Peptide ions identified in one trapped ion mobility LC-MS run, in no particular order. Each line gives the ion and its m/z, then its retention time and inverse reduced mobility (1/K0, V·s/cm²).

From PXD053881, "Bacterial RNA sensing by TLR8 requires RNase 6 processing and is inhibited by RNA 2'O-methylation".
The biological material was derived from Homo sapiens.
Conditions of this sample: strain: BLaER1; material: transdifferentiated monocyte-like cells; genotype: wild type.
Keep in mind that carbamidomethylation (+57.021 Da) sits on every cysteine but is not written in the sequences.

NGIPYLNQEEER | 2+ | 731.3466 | 45.8 min | 1.012
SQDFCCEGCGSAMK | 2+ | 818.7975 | 19.8 min | 1.012
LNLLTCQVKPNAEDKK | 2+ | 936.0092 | 29.7 min | 1.125
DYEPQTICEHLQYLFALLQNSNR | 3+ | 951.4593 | 95.1 min | 1.003
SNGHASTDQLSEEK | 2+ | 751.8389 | 6.8 min | 0.979
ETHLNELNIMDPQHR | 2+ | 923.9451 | 42.7 min | 1.141
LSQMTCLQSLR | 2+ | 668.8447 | 46.5 min | 0.961
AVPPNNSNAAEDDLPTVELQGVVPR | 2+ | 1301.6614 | 74.7 min | 1.290
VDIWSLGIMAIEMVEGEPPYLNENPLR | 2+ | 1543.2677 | 95.5 min | 1.461
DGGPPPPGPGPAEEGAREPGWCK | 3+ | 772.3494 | 34.1 min | 0.888
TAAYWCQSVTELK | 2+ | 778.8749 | 57.2 min | 1.052
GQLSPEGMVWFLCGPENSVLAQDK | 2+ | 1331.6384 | 90.0 min | 1.352
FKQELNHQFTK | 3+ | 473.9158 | 12.2 min | 0.791
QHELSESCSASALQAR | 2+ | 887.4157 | 19.1 min | 1.071
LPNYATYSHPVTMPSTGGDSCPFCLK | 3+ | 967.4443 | 70.1 min | 1.037
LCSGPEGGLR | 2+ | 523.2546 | 14.8 min | 0.824
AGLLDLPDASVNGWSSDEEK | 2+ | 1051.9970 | 79.5 min | 1.198
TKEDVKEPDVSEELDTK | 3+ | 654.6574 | 26.8 min | 0.866
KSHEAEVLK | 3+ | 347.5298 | 2.8 min | 0.730
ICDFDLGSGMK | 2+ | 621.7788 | 51.6 min | 0.919
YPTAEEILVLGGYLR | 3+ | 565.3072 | 87.8 min | 0.867
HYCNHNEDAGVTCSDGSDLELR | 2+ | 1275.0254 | 26.5 min | 1.251
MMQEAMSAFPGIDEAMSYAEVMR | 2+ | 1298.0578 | 90.1 min | 1.322
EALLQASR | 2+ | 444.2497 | 16.5 min | 0.790
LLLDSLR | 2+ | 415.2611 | 54.8 min | 0.802
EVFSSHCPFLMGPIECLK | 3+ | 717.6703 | 77.8 min | 0.874
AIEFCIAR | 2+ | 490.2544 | 48.6 min | 0.816
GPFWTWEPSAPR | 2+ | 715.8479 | 74.4 min | 0.966
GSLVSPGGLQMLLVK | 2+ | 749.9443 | 82.5 min | 1.024
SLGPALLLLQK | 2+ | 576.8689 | 76.4 min | 0.902
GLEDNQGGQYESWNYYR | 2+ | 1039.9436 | 56.4 min | 1.133
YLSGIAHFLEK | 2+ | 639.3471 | 61.1 min | 0.997
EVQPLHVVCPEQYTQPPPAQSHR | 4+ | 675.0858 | 46.8 min | 0.900
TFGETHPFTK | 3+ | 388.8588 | 18.5 min | 0.736
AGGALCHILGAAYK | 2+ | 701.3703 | 49.1 min | 0.984
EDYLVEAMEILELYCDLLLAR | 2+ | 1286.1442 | 95.5 min | 1.326
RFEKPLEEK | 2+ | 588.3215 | 7.4 min | 0.908
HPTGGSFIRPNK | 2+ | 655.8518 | 7.8 min | 0.969
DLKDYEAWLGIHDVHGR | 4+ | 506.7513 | 67.8 min | 0.787
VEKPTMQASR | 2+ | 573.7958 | 7.3 min | 0.871
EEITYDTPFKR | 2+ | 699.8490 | 37.6 min | 0.962
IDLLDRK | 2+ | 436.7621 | 22.6 min | 0.784
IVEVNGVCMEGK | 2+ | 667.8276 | 35.7 min | 0.943
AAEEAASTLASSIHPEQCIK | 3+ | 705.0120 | 51.1 min | 0.937
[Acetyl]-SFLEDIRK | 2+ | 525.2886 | 48.8 min | 0.855
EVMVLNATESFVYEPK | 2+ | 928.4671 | 76.3 min | 1.116
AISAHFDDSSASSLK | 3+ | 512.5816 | 30.6 min | 0.801
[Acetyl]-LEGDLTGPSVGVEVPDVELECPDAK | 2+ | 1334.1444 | 84.1 min | 1.329
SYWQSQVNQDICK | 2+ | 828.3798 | 45.1 min | 1.050
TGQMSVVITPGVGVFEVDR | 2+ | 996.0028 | 80.0 min | 1.210
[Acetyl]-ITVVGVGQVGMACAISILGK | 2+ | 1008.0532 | 92.9 min | 1.183
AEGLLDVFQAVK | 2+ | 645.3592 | 82.2 min | 0.957
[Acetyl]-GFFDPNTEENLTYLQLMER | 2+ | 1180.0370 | 90.5 min | 1.265
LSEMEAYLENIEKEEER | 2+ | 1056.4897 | 74.3 min | 1.296
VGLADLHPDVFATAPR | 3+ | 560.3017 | 69.4 min | 0.885
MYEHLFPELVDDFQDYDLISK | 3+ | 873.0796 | 89.2 min | 0.984
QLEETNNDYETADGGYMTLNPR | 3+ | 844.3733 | 57.5 min | 1.050
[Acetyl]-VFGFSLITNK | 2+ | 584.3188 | 88.9 min | 0.892
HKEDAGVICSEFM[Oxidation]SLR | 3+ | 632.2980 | 46.8 min | 0.844
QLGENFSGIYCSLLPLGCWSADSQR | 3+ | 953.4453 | 90.3 min | 0.999
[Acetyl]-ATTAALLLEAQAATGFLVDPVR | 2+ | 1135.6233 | 95.3 min | 1.377
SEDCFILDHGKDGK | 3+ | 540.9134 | 21.8 min | 0.802
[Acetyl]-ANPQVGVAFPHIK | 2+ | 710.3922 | 54.0 min | 1.043
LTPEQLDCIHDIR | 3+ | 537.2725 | 48.7 min | 0.825
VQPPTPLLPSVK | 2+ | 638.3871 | 57.5 min | 0.926
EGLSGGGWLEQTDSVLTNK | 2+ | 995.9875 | 75.6 min | 1.207
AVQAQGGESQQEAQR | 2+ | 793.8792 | 6.5 min | 0.990